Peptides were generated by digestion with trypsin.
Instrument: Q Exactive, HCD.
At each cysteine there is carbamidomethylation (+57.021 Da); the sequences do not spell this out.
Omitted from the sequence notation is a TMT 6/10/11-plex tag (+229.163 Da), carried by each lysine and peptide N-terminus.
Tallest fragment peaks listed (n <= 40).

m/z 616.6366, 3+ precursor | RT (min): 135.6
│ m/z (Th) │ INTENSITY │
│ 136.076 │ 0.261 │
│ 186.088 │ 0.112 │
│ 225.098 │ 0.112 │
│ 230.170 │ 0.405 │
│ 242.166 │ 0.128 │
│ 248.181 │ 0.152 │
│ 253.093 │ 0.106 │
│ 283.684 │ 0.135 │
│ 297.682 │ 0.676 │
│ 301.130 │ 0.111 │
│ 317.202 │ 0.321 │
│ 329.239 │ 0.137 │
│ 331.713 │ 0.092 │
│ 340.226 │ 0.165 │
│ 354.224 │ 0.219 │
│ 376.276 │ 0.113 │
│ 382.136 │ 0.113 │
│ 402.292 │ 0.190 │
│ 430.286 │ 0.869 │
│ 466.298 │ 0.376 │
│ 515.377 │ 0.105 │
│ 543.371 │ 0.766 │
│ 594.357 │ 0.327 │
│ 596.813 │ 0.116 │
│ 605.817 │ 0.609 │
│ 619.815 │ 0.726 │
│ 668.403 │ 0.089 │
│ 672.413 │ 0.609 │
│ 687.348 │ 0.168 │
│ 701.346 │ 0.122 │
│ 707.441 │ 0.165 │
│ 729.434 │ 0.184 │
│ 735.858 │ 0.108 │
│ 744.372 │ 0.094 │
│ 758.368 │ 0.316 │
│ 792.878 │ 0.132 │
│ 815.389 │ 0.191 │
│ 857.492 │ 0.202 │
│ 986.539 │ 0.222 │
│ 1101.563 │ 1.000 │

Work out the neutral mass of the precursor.
The expression (m/z − 1.00728) × 3 evaluates to 1846.888 Da.

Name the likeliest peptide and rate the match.
1. SLLEGQEDHYNNLS 0.99

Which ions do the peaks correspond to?
136.08 is immonium Y | 186.09 is internal GQ | 225.10 is internal DH-CO | 230.17 is intact tag | 253.09 is internal DH | 301.13 is internal HY | 317.20 is b1 | 382.14 is internal EDH | 402.29 is a2 | 430.29 is b2 | 515.38 is a3 | 543.37 is b3 | 619.82 is b9++ | 672.41 is b4 | 701.35 is b10++ | 729.43 is b5 | 758.37 is b11++ | 815.39 is b12++ | 857.49 is b6 | 986.54 is b7 | 1101.56 is b8